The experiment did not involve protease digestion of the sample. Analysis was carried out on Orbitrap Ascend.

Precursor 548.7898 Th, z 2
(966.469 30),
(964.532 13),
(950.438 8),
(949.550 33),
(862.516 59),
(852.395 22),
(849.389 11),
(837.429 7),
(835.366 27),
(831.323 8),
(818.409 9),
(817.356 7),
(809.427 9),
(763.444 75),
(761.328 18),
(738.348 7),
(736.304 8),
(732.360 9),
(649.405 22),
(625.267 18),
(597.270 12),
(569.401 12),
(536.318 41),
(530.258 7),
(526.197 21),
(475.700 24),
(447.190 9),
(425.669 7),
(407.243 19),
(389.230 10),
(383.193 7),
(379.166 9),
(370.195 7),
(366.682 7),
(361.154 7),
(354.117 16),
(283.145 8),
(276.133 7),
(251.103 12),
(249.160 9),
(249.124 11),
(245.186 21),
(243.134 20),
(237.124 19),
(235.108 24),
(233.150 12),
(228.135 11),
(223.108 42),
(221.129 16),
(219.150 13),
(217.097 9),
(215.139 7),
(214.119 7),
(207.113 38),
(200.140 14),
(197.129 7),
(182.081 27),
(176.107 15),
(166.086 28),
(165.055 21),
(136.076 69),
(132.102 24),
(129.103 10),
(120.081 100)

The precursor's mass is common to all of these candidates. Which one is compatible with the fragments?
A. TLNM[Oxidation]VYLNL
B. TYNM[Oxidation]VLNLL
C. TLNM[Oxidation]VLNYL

Candidate B, TYNM[Oxidation]VLNLL. Per candidate, the matched b and y ions number 3 for A, 7 for B and 2 for C.

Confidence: near certain, 99%
Peaks accounted for: immonium Y = 136.076 | b7-NH3 = 835.366 | y1 = 132.102 | b7 = 852.395 | y2 = 245.186 | b4 = 526.197 | a2 = 237.124 | b5 = 625.267 | a5 = 597.270 | b3 = 379.166 | b6 = 738.348 | b3-H2O = 361.154
Another precursor seems to contribute: FSVNLFRTL (2+, m/z 548.81): y2 = 233.150 | b2 = 235.108 | y4 = 536.318 | y5 = 649.405 | y6 = 763.444 | y7 = 862.516 | y8 = 949.550